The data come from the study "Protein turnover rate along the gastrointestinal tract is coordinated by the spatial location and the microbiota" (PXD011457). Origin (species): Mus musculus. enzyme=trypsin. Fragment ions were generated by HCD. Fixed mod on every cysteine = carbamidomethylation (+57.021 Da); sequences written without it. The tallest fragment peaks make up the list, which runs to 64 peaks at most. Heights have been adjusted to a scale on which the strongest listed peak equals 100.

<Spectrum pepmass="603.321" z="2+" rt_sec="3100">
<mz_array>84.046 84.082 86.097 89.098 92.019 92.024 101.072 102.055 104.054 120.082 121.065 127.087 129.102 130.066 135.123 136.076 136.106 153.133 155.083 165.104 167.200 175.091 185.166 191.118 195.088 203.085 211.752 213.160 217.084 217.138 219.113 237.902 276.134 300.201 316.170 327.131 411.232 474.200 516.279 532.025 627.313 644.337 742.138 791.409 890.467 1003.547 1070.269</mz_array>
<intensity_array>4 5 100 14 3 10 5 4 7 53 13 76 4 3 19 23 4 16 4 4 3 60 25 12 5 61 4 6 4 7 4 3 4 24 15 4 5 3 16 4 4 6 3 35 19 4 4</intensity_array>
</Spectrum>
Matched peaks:
153.133 → y1 +K(+6)
300.201 → y2 +F
516.279 → y4 +SE
644.337 → y5 +Q
791.409 → y6 +F
890.467 → y7 +V
1003.547 → y8 +I
203.085 → b2 +AM
316.170 → b3 +I
135.123 → y1-H2O
136.106 → y1-NH3
411.232 → y3-H2O
627.313 → y5-NH3
175.091 → a2
185.166 → IV-CO internal
213.160 → IV internal
217.084 → SE internal
276.134 → FQ internal
84.046 → imm. E-H2O
86.097 → imm. L/I
101.072 → imm. Q
102.055 → imm. E
104.054 → imm. M
120.082 → imm. F
First choice: AMIVFQSEFK(+6)
Reliability: high
Calculated mass: 1204.6258 Da
Intensity explained: 70%
Bonds covered: 7 of 9
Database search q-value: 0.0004
From protein: Tetraspanin-8 (Tspan8, Q8R3G9)
Species: Mus musculus
Measured neutral mass: 1204.627 Da
Order not shown by the fragments: A1-M2, S7-E8